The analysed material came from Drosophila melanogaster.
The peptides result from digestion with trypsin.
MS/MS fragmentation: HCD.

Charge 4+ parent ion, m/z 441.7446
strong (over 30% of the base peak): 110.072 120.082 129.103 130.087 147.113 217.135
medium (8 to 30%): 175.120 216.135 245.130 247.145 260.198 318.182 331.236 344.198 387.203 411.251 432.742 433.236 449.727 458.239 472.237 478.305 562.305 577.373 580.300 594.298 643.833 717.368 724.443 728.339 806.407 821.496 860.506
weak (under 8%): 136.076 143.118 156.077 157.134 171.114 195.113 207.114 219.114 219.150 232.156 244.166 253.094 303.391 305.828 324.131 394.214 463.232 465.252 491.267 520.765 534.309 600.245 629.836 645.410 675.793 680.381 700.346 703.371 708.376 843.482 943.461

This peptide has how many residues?
It has 15 residues.

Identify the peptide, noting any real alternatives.
SKKFEADHPFVFAIK
Estimated confidence: high, 99%

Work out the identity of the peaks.
147.113 y1
260.198 y2
331.236 y3
478.305 y4
577.373 y5
724.443 y6
821.496 y7
411.251 y7++
216.135 b2
806.407 b7
943.461 b8
472.237 b8++
520.765 b9++
594.298 b10++
643.833 b11++
717.368 b12++
129.103 y1-H2O
130.087 y1-NH3
463.232 b8-H2O++
217.135 internal PF-CO
219.114 internal FA
219.150 internal FV-CO
245.130 internal PF
247.145 internal FV
253.094 internal DH
318.182 internal VFA
324.131 internal ADH
344.198 internal PFV
394.214 internal FVF
465.252 internal FVFA
491.267 internal PFVF
562.305 internal PFVFA
110.072 immonium H
120.082 immonium F

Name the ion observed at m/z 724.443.
m/z 724.443 is y6: the last 6 residues (FVFAIK), charge 1+.

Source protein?
Serpin, putative (Spn43Ab, Q9U5W8), residues 362 to 376.

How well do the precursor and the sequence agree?
Referenced to the computed m/z of 441.7424, the error is +4.9 ppm.